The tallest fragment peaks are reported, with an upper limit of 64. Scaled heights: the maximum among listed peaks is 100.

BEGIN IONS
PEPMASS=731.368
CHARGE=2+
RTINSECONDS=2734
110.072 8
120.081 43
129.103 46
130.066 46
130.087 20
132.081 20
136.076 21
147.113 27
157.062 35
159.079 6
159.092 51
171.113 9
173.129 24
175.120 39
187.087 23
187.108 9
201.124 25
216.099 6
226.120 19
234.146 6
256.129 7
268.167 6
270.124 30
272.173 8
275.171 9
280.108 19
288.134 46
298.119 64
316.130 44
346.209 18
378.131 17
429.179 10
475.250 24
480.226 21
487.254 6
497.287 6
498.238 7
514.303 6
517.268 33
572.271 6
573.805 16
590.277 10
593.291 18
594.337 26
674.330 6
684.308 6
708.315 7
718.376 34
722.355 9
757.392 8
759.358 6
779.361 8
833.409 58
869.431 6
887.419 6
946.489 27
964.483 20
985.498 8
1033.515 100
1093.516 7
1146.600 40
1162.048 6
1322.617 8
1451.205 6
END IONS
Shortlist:
- EWISIDKDEAGAK [very strong, 99%]
Intensity explained: 54%
Protein match: Phosphatidylinositol 3,4,5-trisphosphate 5-phosphatase 2 (INPPL1, O15357)
Protein positions: 887-899
Species: Homo sapiens
Residues the ladder does not order: E1-W2, G11-A12
Peak labels:
y1	147.113
y3	275.171
y4	346.209
y5	475.250
y6	590.277
y7	718.376
y8	833.409
y9	946.489
y10	1033.515
y10^2	517.268
y11	1146.600
y11^2	573.805
b2	316.130
y1-H2O	129.103
y1-NH3	130.087
y2-NH3	201.124
y6-H2O	572.271
b2-H2O	298.119
b4-H2O	498.238
a2	288.134
p-H2O^2	722.355
imm(W)	159.092

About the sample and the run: Sample source (organism): Homo sapiens. These are HCD spectra.